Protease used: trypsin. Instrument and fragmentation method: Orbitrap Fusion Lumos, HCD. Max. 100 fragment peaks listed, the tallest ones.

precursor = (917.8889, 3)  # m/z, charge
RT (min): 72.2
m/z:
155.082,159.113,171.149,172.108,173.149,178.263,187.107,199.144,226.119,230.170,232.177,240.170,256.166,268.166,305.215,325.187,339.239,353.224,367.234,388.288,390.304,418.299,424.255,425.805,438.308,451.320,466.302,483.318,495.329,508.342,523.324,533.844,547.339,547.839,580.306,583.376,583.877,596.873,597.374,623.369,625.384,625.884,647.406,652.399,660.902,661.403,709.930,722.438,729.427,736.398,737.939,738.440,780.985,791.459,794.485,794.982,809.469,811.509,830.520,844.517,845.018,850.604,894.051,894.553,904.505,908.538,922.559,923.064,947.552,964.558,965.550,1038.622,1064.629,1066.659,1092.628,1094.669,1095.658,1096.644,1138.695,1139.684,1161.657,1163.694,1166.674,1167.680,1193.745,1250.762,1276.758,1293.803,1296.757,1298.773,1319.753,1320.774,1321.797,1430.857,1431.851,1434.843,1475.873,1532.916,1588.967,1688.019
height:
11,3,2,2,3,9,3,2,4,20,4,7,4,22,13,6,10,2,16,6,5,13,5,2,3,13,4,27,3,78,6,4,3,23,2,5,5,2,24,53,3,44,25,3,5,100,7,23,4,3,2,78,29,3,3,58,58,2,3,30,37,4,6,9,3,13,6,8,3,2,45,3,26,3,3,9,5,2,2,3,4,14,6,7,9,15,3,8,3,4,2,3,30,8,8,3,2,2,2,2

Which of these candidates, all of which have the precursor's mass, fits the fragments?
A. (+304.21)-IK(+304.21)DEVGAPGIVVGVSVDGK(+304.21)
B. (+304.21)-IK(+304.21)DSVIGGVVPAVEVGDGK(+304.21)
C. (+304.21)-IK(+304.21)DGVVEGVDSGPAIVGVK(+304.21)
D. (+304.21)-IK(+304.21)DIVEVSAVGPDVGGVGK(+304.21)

A, namely (+304.21)-IK(+304.21)DEVGAPGIVVGVSVDGK(+304.21). Series b and y, matched ions: 32 for A, 8 for B, 6 for C and 7 for D.

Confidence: confident
Assigned peaks: 155.082 -> PG internal | 159.113 -> VS-CO internal | 171.149 -> VV-CO internal | 187.107 -> VS internal | 199.144 -> VV internal | 226.119 -> GAP internal | 256.166 -> VVG internal | 268.166 -> PGI internal | 305.215 -> tag ion | 325.187 -> VGAP internal | 367.234 -> PGIV internal | 390.304 -> a1 | 418.299 -> b1 | 425.805 -> b2^2 | 451.320 -> y1 | 466.302 -> PGIVV internal | 483.318 -> b3^2 | 508.342 -> y2 | 523.324 -> PGIVVG internal | 547.839 -> b4^2 | 597.374 -> b5^2 | 623.369 -> y3 | 625.884 -> b6^2 | 652.399 -> b7-H2O^2 | 661.403 -> b7^2 | 709.930 -> b8^2 | 722.438 -> y4 | 738.440 -> b9^2 | 791.459 -> y5-H2O | 794.982 -> b10^2 | 809.469 -> y5 | 844.517 -> b11^2 | 845.018 -> b11^2 isotope | 850.604 -> b2 | 894.051 -> b12^2 | 894.553 -> b12^2 isotope | 908.538 -> y6 | 922.559 -> b13^2 | 923.064 -> b13^2 isotope | 947.552 -> y7-H2O | 965.550 -> y7 | 1064.629 -> y8 | 1094.669 -> b4 | 1163.694 -> y9 | 1167.680 -> y18^2 | 1193.745 -> b5 | 1250.762 -> b6 | 1293.803 -> a7 | 1321.797 -> b7 | 1430.857 -> y12 | 1431.851 -> y12 isotope | 1475.873 -> b9 | 1588.967 -> b10 | 1688.019 -> b11